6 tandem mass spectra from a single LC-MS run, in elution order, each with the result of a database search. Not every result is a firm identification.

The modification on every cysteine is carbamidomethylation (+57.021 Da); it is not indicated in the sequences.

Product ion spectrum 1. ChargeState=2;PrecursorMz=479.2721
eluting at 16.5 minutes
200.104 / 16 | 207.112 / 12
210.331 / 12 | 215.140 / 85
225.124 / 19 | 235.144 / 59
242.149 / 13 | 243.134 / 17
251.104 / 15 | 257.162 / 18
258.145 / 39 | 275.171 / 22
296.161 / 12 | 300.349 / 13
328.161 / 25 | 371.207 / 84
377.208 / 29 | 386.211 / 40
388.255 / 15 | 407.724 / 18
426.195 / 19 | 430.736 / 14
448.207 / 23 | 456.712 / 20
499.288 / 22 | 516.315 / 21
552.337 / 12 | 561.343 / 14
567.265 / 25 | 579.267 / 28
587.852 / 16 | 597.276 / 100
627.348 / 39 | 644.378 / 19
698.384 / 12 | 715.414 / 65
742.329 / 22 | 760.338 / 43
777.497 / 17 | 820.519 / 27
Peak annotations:
y2 +QK: 275.171
y3 +I: 388.255
y4 +Q: 516.315
y5 +Q: 644.378
y6 +A: 715.414
b2 +EL: 243.134
y2-H2O: 257.162
y2-NH3: 258.145
y4-NH3: 499.288
y5-NH3: 627.348
y6-NH3: 698.384
b2-H2O: 225.124
b3-H2O: 296.161
a2: 215.140
internal AQQ: 328.161
Match: ELAQQIQK
Probability: 95%
Molecular formula: C41H72N12O14 | Bonds covered: 5 of 7

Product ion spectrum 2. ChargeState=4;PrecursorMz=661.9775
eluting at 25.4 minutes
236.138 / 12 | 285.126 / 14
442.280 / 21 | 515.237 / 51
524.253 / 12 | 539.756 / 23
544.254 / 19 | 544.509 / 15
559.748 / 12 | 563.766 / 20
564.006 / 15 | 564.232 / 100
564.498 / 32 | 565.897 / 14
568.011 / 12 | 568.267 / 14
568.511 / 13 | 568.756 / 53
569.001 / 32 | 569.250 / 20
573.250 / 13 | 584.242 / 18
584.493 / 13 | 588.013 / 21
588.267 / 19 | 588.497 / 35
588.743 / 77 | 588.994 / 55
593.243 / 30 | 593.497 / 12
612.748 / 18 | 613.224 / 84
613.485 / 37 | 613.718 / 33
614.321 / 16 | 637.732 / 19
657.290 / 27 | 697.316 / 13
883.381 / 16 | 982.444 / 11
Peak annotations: no ion series assigned
Match: none found

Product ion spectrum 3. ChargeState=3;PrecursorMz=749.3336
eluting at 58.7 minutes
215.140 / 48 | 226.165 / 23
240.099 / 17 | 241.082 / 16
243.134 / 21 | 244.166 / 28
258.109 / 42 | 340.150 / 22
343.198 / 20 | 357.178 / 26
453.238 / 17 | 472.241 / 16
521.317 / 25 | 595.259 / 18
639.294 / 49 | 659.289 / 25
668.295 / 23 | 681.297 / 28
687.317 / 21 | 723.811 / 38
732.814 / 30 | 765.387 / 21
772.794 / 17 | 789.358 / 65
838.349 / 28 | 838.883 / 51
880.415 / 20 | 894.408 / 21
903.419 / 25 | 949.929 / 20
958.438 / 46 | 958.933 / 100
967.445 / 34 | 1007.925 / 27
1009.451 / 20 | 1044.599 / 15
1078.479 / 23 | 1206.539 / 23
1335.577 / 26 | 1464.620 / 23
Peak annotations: no ion series assigned
Match: unassigned

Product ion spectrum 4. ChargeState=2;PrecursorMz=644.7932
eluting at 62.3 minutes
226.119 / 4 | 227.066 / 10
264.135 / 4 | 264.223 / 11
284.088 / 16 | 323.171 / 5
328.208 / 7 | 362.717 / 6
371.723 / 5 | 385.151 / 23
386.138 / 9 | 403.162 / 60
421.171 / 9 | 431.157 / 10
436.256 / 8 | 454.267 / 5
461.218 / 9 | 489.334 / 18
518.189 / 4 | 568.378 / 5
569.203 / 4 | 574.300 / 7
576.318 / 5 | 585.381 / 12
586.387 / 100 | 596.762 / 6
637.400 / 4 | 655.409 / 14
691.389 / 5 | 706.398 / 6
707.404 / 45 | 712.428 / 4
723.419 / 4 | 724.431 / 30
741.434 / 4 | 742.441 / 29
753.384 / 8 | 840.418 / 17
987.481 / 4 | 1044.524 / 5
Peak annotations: no ion series assigned
Match: no peptide assigned

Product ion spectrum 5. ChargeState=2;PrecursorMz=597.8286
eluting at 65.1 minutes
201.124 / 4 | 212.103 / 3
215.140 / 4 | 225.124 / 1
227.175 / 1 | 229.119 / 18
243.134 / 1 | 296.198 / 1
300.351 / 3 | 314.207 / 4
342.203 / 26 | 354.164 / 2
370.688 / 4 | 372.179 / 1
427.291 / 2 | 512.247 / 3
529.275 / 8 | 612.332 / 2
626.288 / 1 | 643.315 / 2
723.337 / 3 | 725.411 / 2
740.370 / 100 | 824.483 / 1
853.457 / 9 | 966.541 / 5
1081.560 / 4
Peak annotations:
y4: 529.275
y5 +N: 643.315
y6 +P: 740.370
y6(2+): 370.688
y7 +I: 853.457
y8 +I: 966.541
y9 +D: 1081.560
b2 +ID: 229.119
b3 +I: 342.203
y4-NH3: 512.247
y5-NH3: 626.288
y6-NH3: 723.337
a2: 201.124
a3: 314.207
internal PN: 212.103
internal II: 227.175
Match: IDIIPNPQER
Probability: 98%
Molecular formula: C52H87N15O17 | Bonds covered: 6 of 9

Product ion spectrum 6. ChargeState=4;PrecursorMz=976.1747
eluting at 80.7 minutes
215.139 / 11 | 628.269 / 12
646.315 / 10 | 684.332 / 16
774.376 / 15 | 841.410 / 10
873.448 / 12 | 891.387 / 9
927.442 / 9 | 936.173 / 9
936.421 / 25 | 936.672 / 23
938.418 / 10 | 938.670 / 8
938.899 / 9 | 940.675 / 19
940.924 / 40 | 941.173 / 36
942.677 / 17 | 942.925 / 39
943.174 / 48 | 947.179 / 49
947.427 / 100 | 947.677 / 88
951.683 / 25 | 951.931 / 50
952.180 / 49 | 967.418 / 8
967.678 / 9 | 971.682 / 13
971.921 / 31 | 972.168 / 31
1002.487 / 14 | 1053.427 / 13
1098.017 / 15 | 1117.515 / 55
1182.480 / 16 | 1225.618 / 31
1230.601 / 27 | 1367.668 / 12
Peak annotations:
y5: 646.315
y6 +Q: 774.376
y7 +V: 873.448
y8 +E: 1002.487
y9 +D: 1117.515
y10 +I: 1230.601
y11 +H: 1367.668
y11(2+): 684.332
y18(2+): 1098.017
b10: 1053.427
a2: 215.139
p-H3PO4(4+): 951.683
p-NH3(4+): 971.921
p-H3PO4(4+) 13C: 951.931
p-H3PO4(4+) 13C2: 952.180
p-NH3(4+) 13C: 972.168
Match: ELNSNHDGADETS[+79.9663]EKEQQEAIEHIDEVQNEIDR
Probability: 65%
Could also be: ELNSNHDGADET[+79.9663]SEKEQQEAIEHIDEVQNEIDR (20%)
The peaks do not settle the modification site.
Species: Homo sapiens

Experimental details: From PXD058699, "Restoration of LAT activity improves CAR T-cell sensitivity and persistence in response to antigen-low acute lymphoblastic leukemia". The sample was sourced from Homo sapiens. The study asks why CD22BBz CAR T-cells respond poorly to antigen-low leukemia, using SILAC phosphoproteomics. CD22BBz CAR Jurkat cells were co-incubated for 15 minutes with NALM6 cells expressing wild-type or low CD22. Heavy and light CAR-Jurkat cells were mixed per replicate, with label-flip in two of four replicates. Conditions of this sample: strain: Jurkat (CD22BBz CAR clone) co-incubated with NALM6; material: cells; time: 15 min co-incubation; extract: phosphopeptides (TiO2 and Fe-NTA enrichment); fraction: high pH fraction 6. Digestion enzyme: trypsin. Fragment spectra were generated by HCD and measured on Q Exactive HF-X.